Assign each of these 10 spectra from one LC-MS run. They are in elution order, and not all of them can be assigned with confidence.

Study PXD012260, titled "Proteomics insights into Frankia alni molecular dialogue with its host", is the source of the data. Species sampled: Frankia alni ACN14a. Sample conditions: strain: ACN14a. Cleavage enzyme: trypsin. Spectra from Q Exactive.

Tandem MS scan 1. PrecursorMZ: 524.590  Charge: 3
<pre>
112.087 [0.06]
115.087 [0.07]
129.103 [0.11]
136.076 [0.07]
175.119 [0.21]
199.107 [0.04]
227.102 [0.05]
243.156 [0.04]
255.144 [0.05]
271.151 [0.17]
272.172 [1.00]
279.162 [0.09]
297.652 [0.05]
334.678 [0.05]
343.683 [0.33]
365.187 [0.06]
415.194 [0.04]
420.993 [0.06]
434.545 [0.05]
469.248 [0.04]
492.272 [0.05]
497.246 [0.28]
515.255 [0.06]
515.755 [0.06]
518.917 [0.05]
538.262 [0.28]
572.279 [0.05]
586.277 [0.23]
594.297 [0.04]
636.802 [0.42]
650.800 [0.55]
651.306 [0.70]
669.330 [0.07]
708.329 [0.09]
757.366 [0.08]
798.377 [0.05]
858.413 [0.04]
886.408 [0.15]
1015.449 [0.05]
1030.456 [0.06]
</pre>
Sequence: GGRPEPYEEREPR
Reliability: near certain, 99%
Calculated mass: 1570.7488 Da
Species: Frankia alni
Labelled peaks: 112.087: immonium R-NH3, 136.076: immonium Y, 175.119: y1+, 199.107: int(PE-CO), 227.102: int(PE), 243.156: a3+, 255.144: y2-NH3+, 271.151: b3+, 272.172: y2+, 279.162: y4++, 297.652: b6++, 334.678: y5-H2O++, 343.683: y5++, 415.194: int(EER), 434.545: y10+++, 469.248: a5+, 497.246: b5+, 518.917: prec-NH3+++, 538.262: y8++, 586.277: b10++, 594.297: b6+, 650.800: b11++, 651.306: y10++, 669.330: y5-NH3+, 757.366: b7+, 798.377: y6-NH3+, 858.413: a8+, 886.408: b8+, 1015.449: b9+

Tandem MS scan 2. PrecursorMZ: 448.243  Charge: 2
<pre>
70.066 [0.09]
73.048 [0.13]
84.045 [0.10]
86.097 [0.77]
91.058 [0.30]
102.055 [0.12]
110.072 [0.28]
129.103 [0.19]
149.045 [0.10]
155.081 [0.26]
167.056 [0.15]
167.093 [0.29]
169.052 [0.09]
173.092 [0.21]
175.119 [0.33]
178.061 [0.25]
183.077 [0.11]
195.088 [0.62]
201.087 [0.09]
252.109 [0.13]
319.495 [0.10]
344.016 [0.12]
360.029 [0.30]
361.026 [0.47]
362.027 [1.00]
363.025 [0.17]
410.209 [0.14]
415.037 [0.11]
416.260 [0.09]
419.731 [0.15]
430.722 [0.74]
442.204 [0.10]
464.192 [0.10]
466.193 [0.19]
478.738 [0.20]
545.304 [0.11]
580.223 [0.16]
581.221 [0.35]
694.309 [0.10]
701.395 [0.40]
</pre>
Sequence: GHGVELGAR
Reliability: near certain, 99%
Calculated mass: 894.4672 Da
Species: Frankia alni
Labelled peaks: 84.045: immonium E-H2O, 86.097: immonium L/I, 102.055: immonium E, 110.072: immonium H, 167.093: a2+, 175.119: y1+, 195.088: b2+, 252.109: b3+, 416.260: y4+, 419.731: y8++, 545.304: y5+, 701.395: y7+

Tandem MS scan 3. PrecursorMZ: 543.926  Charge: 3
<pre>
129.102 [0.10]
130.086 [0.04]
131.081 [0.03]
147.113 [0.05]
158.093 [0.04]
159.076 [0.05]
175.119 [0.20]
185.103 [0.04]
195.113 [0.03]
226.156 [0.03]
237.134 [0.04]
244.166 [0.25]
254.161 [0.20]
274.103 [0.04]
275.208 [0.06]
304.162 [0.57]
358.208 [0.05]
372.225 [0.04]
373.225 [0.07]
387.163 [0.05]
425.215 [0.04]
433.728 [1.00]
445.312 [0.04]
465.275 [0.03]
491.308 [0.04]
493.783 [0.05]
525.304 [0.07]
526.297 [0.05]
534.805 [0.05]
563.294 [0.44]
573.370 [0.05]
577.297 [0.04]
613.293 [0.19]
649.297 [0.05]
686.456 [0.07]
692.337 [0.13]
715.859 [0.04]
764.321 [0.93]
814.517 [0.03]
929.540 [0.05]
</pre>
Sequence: YVDRDDPRPPDER
Reliability: very likely, 90%
Calculated mass: 1628.7543 Da
Species: Frankia alni
Labelled peaks: 158.093: y1-NH3+, 175.119: y1+, 195.113: int(PP), 254.161: int(PR), 304.162: y2+, 387.163: int(DRD), 425.215: y7-NH3++, 433.728: y7++, 563.294: int(PRPPD), 613.293: y5+, 649.297: b5+, 692.337: int(PRPPDE), 764.321: b6+

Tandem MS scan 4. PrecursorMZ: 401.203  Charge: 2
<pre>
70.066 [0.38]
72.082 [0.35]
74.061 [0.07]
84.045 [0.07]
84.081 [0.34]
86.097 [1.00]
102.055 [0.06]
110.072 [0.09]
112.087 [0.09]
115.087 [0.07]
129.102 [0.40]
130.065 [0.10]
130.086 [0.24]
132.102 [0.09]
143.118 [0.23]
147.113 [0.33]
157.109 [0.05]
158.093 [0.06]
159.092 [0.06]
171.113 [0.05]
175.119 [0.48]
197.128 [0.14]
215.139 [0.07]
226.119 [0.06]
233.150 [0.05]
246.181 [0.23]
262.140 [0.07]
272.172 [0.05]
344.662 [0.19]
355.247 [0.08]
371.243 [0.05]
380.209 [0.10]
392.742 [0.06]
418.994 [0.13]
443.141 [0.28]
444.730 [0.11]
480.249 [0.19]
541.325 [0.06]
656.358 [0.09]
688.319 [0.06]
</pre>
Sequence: IPDDDVK
Reliability: very likely, 90%
Calculated mass: 800.3916 Da
Species: Frankia alni
Labelled peaks: 70.066: immonium P, 72.082: immonium V, 84.081: immonium K-NH3, 86.097: immonium L/I, 129.102: y1-H2O+, 130.086: y1-NH3+, 147.113: y1+, 246.181: y2+, 344.662: y6++, 443.141: int(PDDD), 688.319: y6+

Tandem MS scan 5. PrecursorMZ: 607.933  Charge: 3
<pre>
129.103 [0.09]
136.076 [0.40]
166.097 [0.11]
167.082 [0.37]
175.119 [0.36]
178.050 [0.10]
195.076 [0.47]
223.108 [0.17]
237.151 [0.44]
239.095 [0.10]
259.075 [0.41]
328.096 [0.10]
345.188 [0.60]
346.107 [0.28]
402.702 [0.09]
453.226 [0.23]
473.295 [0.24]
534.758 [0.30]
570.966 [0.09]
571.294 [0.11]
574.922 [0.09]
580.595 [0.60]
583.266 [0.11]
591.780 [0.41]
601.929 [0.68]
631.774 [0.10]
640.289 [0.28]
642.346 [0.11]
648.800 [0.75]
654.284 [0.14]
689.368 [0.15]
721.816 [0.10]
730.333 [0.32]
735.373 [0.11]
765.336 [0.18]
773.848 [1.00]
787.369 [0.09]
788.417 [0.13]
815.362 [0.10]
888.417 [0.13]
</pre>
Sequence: QM[+15.9949]SYNNYTDTDAARR
Reliability: near certain, 99%
Calculated mass: 1820.7748 Da
Species: Frankia alni
Labelled peaks: 136.076: immonium Y, 175.119: y1+, 237.151: y4++, 259.075: b2-NH3+, 345.188: y6++, 346.107: b3-NH3+, 402.702: y7++, 453.226: y8++, 473.295: y4+, 534.758: y9++, 571.294: y5-NH3+, 583.266: y10-NH3++, 591.780: y10++, 601.929: prec-H2O+++, 640.289: y11-NH3++, 648.800: y11++, 689.368: y6+, 721.816: y12-NH3++, 730.333: y12++, 765.336: y13-NH3++, 773.848: y13++, 787.369: y7-NH3+, 888.417: y8-NH3+

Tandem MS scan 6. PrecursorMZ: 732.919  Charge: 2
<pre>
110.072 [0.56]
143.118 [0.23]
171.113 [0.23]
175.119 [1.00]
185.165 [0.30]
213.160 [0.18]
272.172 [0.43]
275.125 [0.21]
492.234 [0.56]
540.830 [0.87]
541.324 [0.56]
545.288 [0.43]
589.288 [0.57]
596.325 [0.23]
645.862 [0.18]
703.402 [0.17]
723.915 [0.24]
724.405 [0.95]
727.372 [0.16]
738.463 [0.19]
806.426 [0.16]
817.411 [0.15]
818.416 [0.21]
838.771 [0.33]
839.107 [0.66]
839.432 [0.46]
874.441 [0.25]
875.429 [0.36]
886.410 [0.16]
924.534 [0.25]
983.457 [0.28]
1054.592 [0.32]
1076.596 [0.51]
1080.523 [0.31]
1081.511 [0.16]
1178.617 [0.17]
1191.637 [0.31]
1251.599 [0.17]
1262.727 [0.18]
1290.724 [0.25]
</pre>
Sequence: AVVDRGELTLHVR
Reliability: near certain, 99%
Calculated mass: 1463.8209 Da
Species: Frankia alni
Labelled peaks: 110.072: immonium H, 143.118: a2+, 171.113: b2+, 175.119: y1+, 596.325: b11++, 645.862: b12++, 723.915: prec-H2O++, 724.405: prec-NH3++, 727.372: b7+, 738.463: y6+, 924.534: y8+, 1054.592: b10+, 1178.617: y10-NH3+, 1191.637: b11+, 1262.727: a12+, 1290.724: b12+

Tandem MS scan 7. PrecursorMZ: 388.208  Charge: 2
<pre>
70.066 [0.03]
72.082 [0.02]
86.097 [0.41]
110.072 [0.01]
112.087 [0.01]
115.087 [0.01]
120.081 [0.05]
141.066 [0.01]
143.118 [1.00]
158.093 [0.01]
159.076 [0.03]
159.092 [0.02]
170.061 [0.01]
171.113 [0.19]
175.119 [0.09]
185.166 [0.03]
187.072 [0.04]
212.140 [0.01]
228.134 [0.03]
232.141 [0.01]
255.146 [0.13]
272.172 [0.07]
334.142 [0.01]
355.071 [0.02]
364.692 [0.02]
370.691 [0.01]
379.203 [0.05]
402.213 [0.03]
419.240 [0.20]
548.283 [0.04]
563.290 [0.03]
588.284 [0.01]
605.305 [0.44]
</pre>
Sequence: GLGEFPR
Reliability: near certain, 99%
Calculated mass: 774.4024 Da
Species: Frankia alni
Labelled peaks: 70.066: immonium P, 86.097: immonium L/I, 112.087: immonium R-NH3, 120.081: immonium F, 143.118: a2+, 158.093: y1-NH3+, 159.076: int(GE-CO), 171.113: b2+, 175.119: y1+, 187.072: int(GE), 228.134: b3+, 255.146: y2-NH3+, 272.172: y2+, 334.142: int(GEF), 379.203: prec-H2O++, 402.213: y3-NH3+, 419.240: y3+, 548.283: y4+, 605.305: y5+

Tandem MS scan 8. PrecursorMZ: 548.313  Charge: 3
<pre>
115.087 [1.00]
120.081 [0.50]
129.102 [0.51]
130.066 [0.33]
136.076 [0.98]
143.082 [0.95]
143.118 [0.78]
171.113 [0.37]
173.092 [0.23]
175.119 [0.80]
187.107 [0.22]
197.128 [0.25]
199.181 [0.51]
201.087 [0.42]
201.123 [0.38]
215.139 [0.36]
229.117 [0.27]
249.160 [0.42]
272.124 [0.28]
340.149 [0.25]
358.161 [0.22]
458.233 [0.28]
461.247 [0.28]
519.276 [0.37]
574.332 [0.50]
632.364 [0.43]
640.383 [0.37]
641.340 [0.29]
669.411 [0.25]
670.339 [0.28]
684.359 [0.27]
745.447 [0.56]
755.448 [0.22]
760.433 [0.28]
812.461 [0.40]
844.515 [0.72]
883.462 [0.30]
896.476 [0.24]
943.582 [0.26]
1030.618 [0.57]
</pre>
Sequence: AAELDLSVVLIEKDK
Reliability: near certain, 99%
Calculated mass: 1641.9189 Da
Species: Frankia alni
Labelled peaks: 115.087: a2+, 129.102: y1-H2O+, 143.082: b2+, 187.107: y3-NH3++, 272.124: b3+, 340.149: int(ELD-H2O), 358.161: int(ELD), 519.276: y4+, 632.364: y5+, 745.447: y6+, 844.515: y7+, 943.582: y8+, 1030.618: y9+

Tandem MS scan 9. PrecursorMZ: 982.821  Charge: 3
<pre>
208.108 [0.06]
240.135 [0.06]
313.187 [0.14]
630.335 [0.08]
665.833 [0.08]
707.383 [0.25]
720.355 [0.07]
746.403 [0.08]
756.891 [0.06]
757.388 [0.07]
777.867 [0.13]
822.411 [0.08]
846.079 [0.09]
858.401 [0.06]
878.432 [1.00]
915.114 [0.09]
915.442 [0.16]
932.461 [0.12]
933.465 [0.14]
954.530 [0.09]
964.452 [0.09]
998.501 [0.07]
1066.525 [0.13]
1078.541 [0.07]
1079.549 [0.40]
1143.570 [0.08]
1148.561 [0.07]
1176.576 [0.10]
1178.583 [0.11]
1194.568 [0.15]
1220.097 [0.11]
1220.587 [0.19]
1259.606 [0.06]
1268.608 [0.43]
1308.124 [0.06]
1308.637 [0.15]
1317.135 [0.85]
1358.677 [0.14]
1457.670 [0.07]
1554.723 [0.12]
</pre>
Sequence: LAQPPSGYGIFVSRYDDGTVDVFTQGR isolated at M+1
Reliability: very likely, 90%
Calculated mass: 2944.4355 Da
Labelled peaks: 313.187: b3+, 707.383: y6+, 822.411: y7+, 858.401: y15++, 1066.525: y19++, 1079.549: y10+, 1176.576: y21++, 1194.568: y11+, 1259.606: y23-H2O++, 1268.608: y23++, 1308.124: y24-H2O++, 1308.637: y24-H2O++ M+1, 1317.135: y24++

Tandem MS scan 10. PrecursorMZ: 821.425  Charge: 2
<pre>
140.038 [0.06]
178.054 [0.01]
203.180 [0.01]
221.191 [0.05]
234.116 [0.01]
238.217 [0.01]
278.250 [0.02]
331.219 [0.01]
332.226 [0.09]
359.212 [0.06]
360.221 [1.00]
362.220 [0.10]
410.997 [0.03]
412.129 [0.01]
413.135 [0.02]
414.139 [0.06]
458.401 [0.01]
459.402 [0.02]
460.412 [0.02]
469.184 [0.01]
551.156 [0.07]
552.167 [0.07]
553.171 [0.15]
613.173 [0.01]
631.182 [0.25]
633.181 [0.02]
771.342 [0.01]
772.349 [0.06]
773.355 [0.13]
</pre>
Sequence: not identified